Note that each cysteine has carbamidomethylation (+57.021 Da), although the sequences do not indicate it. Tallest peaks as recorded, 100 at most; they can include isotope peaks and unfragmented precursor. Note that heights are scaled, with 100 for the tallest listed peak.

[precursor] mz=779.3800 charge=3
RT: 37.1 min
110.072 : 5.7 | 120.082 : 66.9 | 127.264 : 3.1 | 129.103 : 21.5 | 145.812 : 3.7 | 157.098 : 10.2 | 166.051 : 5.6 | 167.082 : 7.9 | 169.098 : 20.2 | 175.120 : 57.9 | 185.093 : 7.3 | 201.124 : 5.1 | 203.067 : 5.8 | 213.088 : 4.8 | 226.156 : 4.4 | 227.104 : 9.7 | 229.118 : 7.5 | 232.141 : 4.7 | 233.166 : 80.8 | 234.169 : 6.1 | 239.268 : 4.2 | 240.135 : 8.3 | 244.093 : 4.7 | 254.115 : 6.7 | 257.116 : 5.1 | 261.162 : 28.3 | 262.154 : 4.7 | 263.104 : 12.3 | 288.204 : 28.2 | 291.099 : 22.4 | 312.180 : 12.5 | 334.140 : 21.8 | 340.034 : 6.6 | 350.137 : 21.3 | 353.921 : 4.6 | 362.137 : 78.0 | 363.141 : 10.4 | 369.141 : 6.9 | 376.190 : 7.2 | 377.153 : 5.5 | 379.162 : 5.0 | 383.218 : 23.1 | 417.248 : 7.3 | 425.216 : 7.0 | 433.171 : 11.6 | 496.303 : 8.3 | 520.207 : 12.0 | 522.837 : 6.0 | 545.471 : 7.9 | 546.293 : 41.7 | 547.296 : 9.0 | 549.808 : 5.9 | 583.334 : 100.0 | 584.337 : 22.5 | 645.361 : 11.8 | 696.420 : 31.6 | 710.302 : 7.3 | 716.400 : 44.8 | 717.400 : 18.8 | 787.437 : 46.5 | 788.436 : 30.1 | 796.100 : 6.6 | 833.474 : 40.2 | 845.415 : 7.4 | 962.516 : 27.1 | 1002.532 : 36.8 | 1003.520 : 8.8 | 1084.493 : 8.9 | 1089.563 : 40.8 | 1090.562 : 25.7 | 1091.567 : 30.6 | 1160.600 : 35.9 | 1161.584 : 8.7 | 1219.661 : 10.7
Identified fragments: 175.120 (y1 +R); 312.180 (y2 +H); 383.218 (y3 +A); 496.303 (y4 +L); 583.334 (y5 +S); 696.420 (y6 +I); 833.474 (y7 +H); 417.248 (y7^2); 962.516 (y8 +E); 1091.567 (y9 +E); 546.293 (y9^2); 1219.661 (y10 +K); 845.415 (y14^2); 261.162 (b2 +IF); 376.190 (b3 +D); 233.166 (a2); 157.098 (internal SP-28); 167.082 (internal SP-18); 185.093 (internal SP); 201.124 (internal IS); 203.067 (internal DS); 227.104 (internal PE); 263.104 (internal FD); 350.137 (internal FDS); 110.072 (imm H); 120.082 (imm F); 234.169 (a2 13C); 584.337 (y5 13C)
Candidates:
  IFDSPSPEEDKEEHISLAHR, 0.99
Modified residues: none | Monoisotopic mass: 2335.1081 Da | Precursor mass error: +4.3 ppm | Explained intensity: 50% | Bond coverage: 13 of 19 | From protein: SH3 domain-containing kinase-binding protein 1 (SH3KBP1, Q96B97) | Position in protein: 506-525 | Residues the ladder does not order: I1-F2, S4-S6, P7-D10

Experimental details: Sampled organism(s): Homo sapiens. The spectra were recorded with HCD fragmentation.